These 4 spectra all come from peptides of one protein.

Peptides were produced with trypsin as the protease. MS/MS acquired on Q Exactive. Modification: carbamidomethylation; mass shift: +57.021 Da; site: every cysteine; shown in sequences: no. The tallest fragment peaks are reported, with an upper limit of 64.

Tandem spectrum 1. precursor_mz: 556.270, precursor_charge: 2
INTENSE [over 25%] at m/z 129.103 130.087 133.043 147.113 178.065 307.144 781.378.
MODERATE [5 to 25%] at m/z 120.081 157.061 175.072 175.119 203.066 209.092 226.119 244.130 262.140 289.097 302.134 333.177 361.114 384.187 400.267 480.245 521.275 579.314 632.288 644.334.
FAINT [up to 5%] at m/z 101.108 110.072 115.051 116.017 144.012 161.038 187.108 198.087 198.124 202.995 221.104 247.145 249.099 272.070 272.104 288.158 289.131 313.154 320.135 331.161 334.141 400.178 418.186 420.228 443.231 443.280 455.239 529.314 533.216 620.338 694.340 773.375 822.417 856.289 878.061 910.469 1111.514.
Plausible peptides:
#1 SDKSDVFADK (0.99)
Annotation:
* 101.108 = imm. K
* 120.081 = imm. F
* 129.103 = y1-H2O
* 130.087 = y1-NH3
* 147.113 = y1
* 175.072 = a2
* 203.066 = b2
* 244.130 = y2-H2O
* 262.140 = y2
* 302.134 = SDV internal
* 313.154 = b3-H2O
* 331.161 = b3
* 333.177 = y3
* 334.141 = FAD internal
* 400.178 = b4-H2O
* 455.239 = y8(2+)
* 480.245 = y4
* 533.216 = b5
* 579.314 = y5
* 632.288 = b6
* 694.340 = y6
* 781.378 = y7

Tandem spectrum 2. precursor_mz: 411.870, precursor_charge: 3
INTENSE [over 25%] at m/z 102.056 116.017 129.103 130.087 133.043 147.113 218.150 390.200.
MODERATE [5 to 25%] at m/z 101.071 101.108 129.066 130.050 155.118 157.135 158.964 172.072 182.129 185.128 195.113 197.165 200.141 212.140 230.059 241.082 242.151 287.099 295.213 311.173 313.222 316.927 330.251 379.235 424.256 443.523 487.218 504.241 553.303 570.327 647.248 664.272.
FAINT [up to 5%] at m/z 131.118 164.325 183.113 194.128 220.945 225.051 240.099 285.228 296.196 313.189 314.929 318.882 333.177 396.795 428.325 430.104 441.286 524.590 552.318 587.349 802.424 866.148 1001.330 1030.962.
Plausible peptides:
#1 KALQECNGDAK (0.99)
Annotation:
* 101.071 = imm. Q
* 101.108 = a1
* 102.056 = imm. E
* 129.103 = y1-H2O
* 130.087 = y1-NH3
* 133.043 = imm. C(cam)
* 147.113 = y1
* 157.135 = AL-CO internal
* 172.072 = NG internal
* 182.129 = b2-H2O
* 183.113 = b2-NH3
* 185.128 = AL internal
* 200.141 = b2
* 212.140 = b4-H2O(2+)
* 218.150 = y2
* 242.151 = LQ internal
* 285.228 = a3
* 287.099 = NGD internal
* 295.213 = b3-H2O
* 296.196 = b3-NH3
* 313.189 = ALQ internal
* 313.222 = b3
* 333.177 = y3
* 390.200 = y4
* 424.256 = b4-NH3
* 441.286 = b4
* 487.218 = y5-NH3
* 504.241 = y5
* 552.318 = b5-H2O
* 553.303 = b5-NH3
* 570.327 = b5
* 647.248 = y6-NH3
* 664.272 = y6

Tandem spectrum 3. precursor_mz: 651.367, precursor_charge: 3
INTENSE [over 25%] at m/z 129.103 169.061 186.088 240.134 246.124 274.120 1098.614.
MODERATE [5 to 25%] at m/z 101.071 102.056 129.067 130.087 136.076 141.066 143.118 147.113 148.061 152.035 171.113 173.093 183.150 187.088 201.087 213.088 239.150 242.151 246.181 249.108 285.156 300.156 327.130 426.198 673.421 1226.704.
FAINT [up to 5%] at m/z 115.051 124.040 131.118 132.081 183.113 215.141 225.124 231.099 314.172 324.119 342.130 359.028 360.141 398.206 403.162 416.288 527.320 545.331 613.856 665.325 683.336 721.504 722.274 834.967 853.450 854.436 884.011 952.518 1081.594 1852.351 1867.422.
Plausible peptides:
#1 GQVAELQKPDNVKEGIVK (0.99)
Annotation:
* 101.071 = imm. Q
* 102.056 = imm. E
* 129.103 = y1-H2O
* 130.087 = y1-NH3
* 147.113 = y1
* 169.061 = b2-NH3
* 186.088 = b2
* 246.181 = y2
* 285.156 = b3
* 300.156 = VAE internal
* 314.172 = AEL internal
* 327.130 = PDN internal
* 416.288 = y4
* 426.198 = PDNV internal
* 527.320 = y5-H2O
* 545.331 = y5
* 613.856 = y11(2+)
* 673.421 = y6
* 683.336 = PDNVKE internal
* 884.011 = y16(2+)
* 1081.594 = y10-NH3
* 1098.614 = y10
* 1226.704 = y11

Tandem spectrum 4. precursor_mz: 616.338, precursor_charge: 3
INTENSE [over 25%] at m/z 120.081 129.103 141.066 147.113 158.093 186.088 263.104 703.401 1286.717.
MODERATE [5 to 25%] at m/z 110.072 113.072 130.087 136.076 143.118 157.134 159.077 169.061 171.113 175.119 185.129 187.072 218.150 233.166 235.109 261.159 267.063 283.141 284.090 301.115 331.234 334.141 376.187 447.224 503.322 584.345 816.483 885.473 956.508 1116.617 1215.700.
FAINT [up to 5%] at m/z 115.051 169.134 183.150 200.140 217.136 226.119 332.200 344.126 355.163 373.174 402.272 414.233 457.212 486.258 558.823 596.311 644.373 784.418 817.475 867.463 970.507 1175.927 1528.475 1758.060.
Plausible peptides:
#1 NADFIAVGDKIAETALAK (0.99)
Annotation:
* 120.081 = imm. F
* 129.103 = y1-H2O
* 130.087 = y1-NH3
* 143.118 = AV-CO internal
* 147.113 = y1
* 157.134 = IA-CO internal
* 158.093 = a2
* 159.077 = AD-CO internal
* 169.061 = b2-NH3
* 171.113 = AV internal
* 185.129 = IA internal
* 186.088 = b2
* 187.072 = AD internal
* 200.140 = y2-H2O
* 218.150 = y2
* 233.166 = FI-CO internal
* 235.109 = DF-CO internal
* 261.159 = FI internal
* 263.104 = DF internal
* 284.090 = b3-NH3
* 301.115 = b3
* 331.234 = y3
* 332.200 = FIA internal
* 334.141 = ADF internal
* 373.174 = AETA internal
* 376.187 = DFI internal
* 402.272 = y4
* 414.233 = GDKI internal
* 447.224 = ADFI internal
* 503.322 = y5
* 558.823 = y11(2+)
* 703.401 = y7
* 816.483 = y8
* 1116.617 = y11
* 1215.700 = y12
* 1286.717 = y13

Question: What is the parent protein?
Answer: Elongation factor Ts (tsf, A0AA87TEG1, Treponema medium).

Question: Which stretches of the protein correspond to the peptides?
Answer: KALQECNGDAK (24-34), NADFIAVGDKIAETALAK (85-102), SDKSDVFADK (160-169), GQVAELQKPDNVKEGIVK (209-226).

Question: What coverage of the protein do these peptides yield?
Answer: Sequence coverage is 21% (57 of 278 residues).